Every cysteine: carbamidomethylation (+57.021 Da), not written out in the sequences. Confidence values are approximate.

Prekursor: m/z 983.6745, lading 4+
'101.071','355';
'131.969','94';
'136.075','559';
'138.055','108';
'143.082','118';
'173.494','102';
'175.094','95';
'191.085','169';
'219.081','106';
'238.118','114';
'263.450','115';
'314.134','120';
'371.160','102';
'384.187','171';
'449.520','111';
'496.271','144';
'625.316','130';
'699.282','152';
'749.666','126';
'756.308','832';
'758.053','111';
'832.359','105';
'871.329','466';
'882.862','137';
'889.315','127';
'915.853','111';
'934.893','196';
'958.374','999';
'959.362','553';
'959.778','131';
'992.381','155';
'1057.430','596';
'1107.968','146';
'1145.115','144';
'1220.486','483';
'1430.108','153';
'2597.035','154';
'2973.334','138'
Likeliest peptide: SMQPGSDQNHFCQPTDVAVDPGTGAIYVSDGYCNSR selected as M+1
P(correct): 90%
Monoisotopic mass: 3929.6680 Da
Intensity explained: 62%
Protein's organism: Homo sapiens
Precursor neutral mass: 3930.669 Da (M+1 peak)
Peak labels:
'101.071','355' immonium Q;
'131.969','94' ?;
'136.075','559' immonium Y;
'138.055','108' ?;
'143.082','118' ?;
'173.494','102' ?;
'175.094','95' ?;
'191.085','169' a2;
'219.081','106' b2;
'238.118','114' ?;
'263.450','115' ?;
'314.134','120' int(PTD);
'371.160','102' ?;
'384.187','171' int(PGTGA);
'449.520','111' ?;
'496.271','144' ?;
'625.316','130' ?;
'699.282','152' y5;
'749.666','126' ?;
'756.308','832' y6;
'758.053','111' ?;
'832.359','105' ?;
'871.329','466' y7;
'882.862','137' ?;
'889.315','127' ?;
'915.853','111' b16^2;
'934.893','196' ?;
'958.374','999' y8;
'959.362','553' ?;
'959.778','131' ?;
'992.381','155' ?;
'1057.430','596' y9;
'1107.968','146' b20^2;
'1145.115','144' ?;
'1220.486','483' y10;
'1430.108','153' ?;
'2597.035','154' ?;
'2973.334','138' b28

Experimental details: Material from Homo sapiens was analysed. Sample details: material: cerebrospinal fluid; method: label-free nanoLC-MS/MS, Q Exactive DDA Top12. Method used for fragmentation: HCD.